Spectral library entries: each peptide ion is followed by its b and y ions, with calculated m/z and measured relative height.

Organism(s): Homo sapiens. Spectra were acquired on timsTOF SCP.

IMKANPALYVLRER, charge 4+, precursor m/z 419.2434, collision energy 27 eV
(418.243,0.87) [y6²⁺]
(444.264,0.51) [b4]
(474.785,0.80) [y7²⁺]
(558.307,0.41) [b5]
(558.830,0.81) [y9²⁺]
(573.347,0.54) [y4]
(651.370,0.56) [y11²⁺]
(672.415,1.00) [y5]
(1019.600,0.48) [y8]

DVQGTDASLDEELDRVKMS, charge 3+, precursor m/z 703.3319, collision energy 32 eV
(343.161,0.23) [b3]
(368.195,0.44) [y6²⁺]
(400.183,0.93) [b4]
(489.258,1.00) [y8²⁺]
(611.293,0.61) [y10²⁺]
(616.257,0.49) [b6]
(620.355,0.49) [y5]
(667.835,0.55) [y11²⁺]
(711.351,0.47) [y12²⁺]
(746.869,0.47) [y13²⁺]
(804.383,0.73) [y14²⁺]
(854.907,0.40) [y15²⁺]
(883.417,0.09) [y16²⁺]
(947.447,0.44) [y17²⁺]

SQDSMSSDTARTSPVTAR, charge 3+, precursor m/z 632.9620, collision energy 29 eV
(216.098,0.68) [b2]
(246.156,0.21) [y2]
(331.125,0.48) [b3]
(347.204,0.27) [y3]
(418.157,0.28) [b4]
(479.775,0.36) [y9²⁺]
(530.299,0.34) [y10²⁺]
(543.325,0.23) [y5]
(549.197,0.09) [b5]
(587.812,0.46) [y11²⁺]
(630.357,0.35) [y6]
(631.328,1.00) [y12²⁺]
(634.265,0.04) [b12²⁺]
(674.844,0.58) [y13²⁺]
(731.405,0.32) [y7]
(740.365,0.34) [y14²⁺]
(783.881,0.48) [y15²⁺]
(841.394,0.65) [y16²⁺]
(905.423,0.24) [y17²⁺]

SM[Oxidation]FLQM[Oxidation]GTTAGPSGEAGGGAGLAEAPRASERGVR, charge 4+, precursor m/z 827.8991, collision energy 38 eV
(352.196,0.33) [y6²⁺]
(382.143,0.57) [b3]
(387.714,0.41) [y7²⁺]
(487.310,0.34) [y4]
(495.227,0.47) [b4]
(614.331,1.00) [y11²⁺]
(623.286,0.51) [b5]
(649.850,0.19) [y12²⁺]
(703.385,0.40) [y6]
(734.903,0.24) [y14²⁺]
(770.321,0.71) [b6]
(827.343,0.73) [b7]
(827.443,0.70) [y17²⁺]
(855.953,0.66) [y18²⁺]
(891.472,0.51) [y19²⁺]
(928.390,0.54) [b8]
(984.504,0.46) [y21²⁺]
(1028.020,0.49) [y22²⁺]
(1100.475,0.34) [b10]
(1157.497,0.28) [b11]